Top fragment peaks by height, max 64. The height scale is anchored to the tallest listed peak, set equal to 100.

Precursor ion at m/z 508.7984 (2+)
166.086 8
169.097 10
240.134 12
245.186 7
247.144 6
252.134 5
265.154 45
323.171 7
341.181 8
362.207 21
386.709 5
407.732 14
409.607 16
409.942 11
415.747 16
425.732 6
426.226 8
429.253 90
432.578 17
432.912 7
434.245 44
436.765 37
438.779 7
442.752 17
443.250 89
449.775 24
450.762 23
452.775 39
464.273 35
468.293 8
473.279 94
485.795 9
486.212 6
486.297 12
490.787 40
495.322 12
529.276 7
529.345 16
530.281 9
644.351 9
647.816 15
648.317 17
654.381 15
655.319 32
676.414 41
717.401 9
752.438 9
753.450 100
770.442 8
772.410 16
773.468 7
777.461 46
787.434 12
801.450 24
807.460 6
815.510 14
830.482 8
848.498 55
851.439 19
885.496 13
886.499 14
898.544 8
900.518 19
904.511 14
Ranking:
- APATFRQLL: high, 99%
Elemental formula: C47H77N13O12; Monoisotopic mass: 1015.5815 Da; Error: +0.8 ppm; Backbone bonds with an ion: 8 of 8; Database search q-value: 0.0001; Taxon: Homo sapiens
Assigned peaks:
245.19,y2+ +LL
529.35,y4+ +RQ
676.41,y5+ +F
777.46,y6+ +T
848.50,y7+ +A
473.28,y8++ +P
169.10,b2+ +AP
240.13,b3+ +A
341.18,b4+ +T
644.35,b6+ +FR
772.41,b7+ +Q
386.71,b7++
885.50,b8+ +L
443.25,b8++
830.48,y7-H2O+
415.75,y7-H2O++
464.27,y8-H2O++
323.17,b4-H2O+
434.25,b8-H2O++
886.50,b8+ M+1

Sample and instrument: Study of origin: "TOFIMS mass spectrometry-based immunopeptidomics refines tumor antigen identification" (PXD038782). The sample analysed here came from Homo sapiens. Recorded for this sample: extract: HLA ligand immunoaffinity purification; method: Orbitrap Fusion Lumos DDA. Digestion protocol: none (no protease). Fragmented by CID.